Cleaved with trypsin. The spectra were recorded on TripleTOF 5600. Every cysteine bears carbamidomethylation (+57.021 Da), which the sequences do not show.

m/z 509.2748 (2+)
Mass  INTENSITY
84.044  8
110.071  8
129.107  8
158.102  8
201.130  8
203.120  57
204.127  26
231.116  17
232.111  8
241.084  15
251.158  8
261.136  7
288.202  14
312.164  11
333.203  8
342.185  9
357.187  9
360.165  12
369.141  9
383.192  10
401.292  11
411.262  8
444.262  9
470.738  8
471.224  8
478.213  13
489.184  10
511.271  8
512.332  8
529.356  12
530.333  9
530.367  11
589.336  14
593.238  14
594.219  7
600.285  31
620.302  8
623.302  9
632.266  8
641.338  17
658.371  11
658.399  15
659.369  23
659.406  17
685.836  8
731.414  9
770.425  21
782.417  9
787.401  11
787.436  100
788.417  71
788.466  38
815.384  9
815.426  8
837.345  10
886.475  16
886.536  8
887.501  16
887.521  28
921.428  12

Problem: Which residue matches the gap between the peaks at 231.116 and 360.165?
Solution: A gap of 129.049 fits glutamate (E), residue mass 129.043.

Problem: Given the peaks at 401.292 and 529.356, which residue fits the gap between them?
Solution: The observed gap, 128.064, agrees with the residue mass of glutamine (Q), 128.059.

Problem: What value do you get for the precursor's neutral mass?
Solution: Applying (m/z − 1.00728) × 2 yields 1016.535 Da.

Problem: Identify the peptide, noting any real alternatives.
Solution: MVEEQLIR, probability 99%

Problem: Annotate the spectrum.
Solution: {"288.202": "y2 +IR", "401.292": "y3 +L", "529.356": "y4 +Q", "658.399": "y5 +E", "787.436": "y6 +E", "231.116": "b2 +MV", "360.165": "b3 +E", "512.332": "y4-NH3", "770.425": "y6-NH3", "203.120": "a2"}

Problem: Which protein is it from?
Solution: Chondroitin sulfate proteoglycan 4 (CSPG4, Q6UVK1), residues 1424 to 1431.

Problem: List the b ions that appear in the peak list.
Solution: b2 and b3.

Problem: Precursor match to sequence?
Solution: Theory gives m/z 509.2735; the error is then +2.5 ppm.

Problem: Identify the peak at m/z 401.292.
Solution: The peak at m/z 401.292 belongs to y3, i.e. the last 3 residues (LIR), charge 1+.